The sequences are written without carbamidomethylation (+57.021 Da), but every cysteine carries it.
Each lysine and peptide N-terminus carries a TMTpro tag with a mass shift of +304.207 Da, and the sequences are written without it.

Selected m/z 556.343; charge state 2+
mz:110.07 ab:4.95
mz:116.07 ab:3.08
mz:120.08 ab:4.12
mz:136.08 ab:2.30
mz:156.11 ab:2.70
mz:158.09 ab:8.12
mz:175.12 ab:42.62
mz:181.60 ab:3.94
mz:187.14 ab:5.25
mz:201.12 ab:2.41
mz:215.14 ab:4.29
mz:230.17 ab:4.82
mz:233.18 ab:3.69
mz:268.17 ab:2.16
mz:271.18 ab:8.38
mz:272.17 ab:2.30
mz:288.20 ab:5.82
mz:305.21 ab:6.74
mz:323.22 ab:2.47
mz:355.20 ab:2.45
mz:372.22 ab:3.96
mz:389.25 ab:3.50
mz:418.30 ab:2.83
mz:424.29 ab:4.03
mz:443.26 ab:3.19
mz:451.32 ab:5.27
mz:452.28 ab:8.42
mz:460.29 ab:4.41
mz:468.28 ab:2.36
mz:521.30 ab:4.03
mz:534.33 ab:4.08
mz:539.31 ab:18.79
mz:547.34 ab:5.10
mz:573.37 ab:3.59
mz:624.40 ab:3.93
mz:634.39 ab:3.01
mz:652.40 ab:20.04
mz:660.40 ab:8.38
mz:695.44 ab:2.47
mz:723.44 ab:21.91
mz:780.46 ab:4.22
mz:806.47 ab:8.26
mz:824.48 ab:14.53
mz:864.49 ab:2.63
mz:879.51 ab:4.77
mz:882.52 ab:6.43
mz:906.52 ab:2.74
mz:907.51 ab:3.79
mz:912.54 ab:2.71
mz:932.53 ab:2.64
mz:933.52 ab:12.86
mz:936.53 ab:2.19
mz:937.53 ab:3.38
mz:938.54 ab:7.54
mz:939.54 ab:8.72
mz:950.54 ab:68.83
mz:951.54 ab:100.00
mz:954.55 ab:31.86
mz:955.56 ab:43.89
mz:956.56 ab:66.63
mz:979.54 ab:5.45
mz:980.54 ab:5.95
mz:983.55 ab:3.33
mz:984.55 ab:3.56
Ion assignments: y1 +R = 175.12, y2 +L = 288.20, y3 +T = 389.25, y4 +A = 460.29, y5 +I = 573.37, y6 +S = 660.40, b1 +F = 452.28, b2 +S = 539.31, b3 +I = 652.40, b4 +A = 723.44, b5 +T = 824.48, y1-NH3 = 158.09, y2-NH3 = 271.18, y3-NH3 = 372.22, y4-NH3 = 443.26, b2-H2O = 521.30, b3-H2O = 634.39, b5-H2O = 806.47, a1 = 424.29, a3 = 624.40, a4 = 695.44, prec-H2O(2+) = 547.34, imm. F = 120.08, cleaved tag = 305.21
Possible identities:
1) FSIATLR (very strong, 99%)
Modifications: only the fixed ones
Formula: C45[13C]7H87N11[15N]2O13
Share of listed intensity explained: 32%
Bonds covered: 6 of 6
Order not fixed by the main ion series: none

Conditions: Species of origin: Mus musculus. The sample: material: liver; mixed channels: liver from 8 mouse strains (129S1/SvImJ, A/J, C57BL/6J, CAST/EiJ, NOD/ShiLtJ, NZO/HlLtJ, PWK/PhJ, WSB/EiJ). Enzyme used for proteolysis: trypsin. Acquisition details: instrument Orbitrap Eclipse, fragmentation HCD.